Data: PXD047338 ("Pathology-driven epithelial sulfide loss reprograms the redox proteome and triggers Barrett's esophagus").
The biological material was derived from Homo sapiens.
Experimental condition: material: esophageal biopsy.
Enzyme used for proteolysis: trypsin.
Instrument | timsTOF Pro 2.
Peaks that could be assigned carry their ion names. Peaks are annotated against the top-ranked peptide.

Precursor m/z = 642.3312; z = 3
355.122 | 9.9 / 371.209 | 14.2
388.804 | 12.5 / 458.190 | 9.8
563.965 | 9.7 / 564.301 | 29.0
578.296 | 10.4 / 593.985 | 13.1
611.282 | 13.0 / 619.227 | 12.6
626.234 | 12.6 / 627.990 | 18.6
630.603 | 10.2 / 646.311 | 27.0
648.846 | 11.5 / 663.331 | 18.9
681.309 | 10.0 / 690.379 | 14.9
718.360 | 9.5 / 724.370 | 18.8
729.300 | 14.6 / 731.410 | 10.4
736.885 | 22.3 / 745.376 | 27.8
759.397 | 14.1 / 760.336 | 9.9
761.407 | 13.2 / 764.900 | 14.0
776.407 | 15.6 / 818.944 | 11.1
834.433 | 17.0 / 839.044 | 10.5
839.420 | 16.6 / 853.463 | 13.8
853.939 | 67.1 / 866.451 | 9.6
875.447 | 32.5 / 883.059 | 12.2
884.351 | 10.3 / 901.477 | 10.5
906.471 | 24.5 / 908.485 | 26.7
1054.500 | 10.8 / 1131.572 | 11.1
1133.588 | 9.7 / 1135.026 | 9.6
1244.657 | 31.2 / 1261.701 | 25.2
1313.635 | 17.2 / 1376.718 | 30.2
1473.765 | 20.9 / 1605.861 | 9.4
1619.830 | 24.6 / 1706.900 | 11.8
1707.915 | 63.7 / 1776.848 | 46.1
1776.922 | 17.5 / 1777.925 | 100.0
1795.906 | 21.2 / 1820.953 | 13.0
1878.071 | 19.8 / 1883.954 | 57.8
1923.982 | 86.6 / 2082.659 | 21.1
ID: unassigned
Neutral mass: 1923.972 Da